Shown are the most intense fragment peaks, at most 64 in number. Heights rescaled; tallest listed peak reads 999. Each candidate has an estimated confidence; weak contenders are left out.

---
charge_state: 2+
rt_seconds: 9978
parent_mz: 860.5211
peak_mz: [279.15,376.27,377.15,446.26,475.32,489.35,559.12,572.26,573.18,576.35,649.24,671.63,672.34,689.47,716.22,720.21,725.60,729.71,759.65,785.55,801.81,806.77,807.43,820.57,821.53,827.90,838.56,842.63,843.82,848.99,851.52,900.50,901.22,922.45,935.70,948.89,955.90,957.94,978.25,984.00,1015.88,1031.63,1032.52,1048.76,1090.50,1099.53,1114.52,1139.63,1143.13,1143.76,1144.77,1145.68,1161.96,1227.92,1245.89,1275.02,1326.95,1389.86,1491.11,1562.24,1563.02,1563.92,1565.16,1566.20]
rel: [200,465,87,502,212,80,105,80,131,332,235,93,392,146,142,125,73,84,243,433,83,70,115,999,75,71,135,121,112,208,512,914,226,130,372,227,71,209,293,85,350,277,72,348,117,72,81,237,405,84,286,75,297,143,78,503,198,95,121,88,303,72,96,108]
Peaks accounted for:
820.57	y5+
900.50	b6+
851.52	precursor-H2O++
1275.02	y9+
446.26	b2+
376.27	y1+
785.55	b5+
672.34	b4+
935.70	y6+
1048.76	y7+
576.35	y3+
1161.96	y8+
1144.77	b8+
1031.63	b7+
475.32	y2+
1326.95	b10-H2O+
689.47	y4+
1389.86	y10+
671.63	y4-H2O+
377.15	y1+ M+1
1143.76	y8-H2O+
572.26	y8-H2O++
1245.89	b9+
821.53	y5+ M+1
1145.68	b8+ M+1
1032.52	b7+ M+1
Best match: [+229.1629]-TDLLLDMLTVK[+229.1629] - near certain
Mods: a TMT 6/10/11-plex tag on the N-terminus and a TMT 6/10/11-plex tag on K11 | Molecular formula: C72[13C]8H140N14[15N]2O22S | Precursor mass error: +1.1 ppm | Explained intensity: 58% | Bonds covered: 10 of 10 | From protein: Uncharacterized protein (PAPYR_1954, A0ABQ8UQF7) | Residues: 78-88 | Species: Paratrimastix pyriformis | Stretches of unproven order: none

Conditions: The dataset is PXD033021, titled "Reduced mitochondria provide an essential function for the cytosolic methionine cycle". Sample: Paratrimastix pyriformis. Differential centrifugation fractions (9 pellets plus cytosol); SP3 trypsin digestion; TMT10plex labelling; pooled and high-pH reversed-phase fractionated into 8 fractions; nanoLC on 50 cm EASY-Spray column, Orbitrap Fusion SPS-MS3. Protease used: trypsin. Spectra were acquired by CID fragmentation; the instrument was Orbitrap Fusion. Low-resolution MS/MS; allow 0.5 m/z on fragment masses.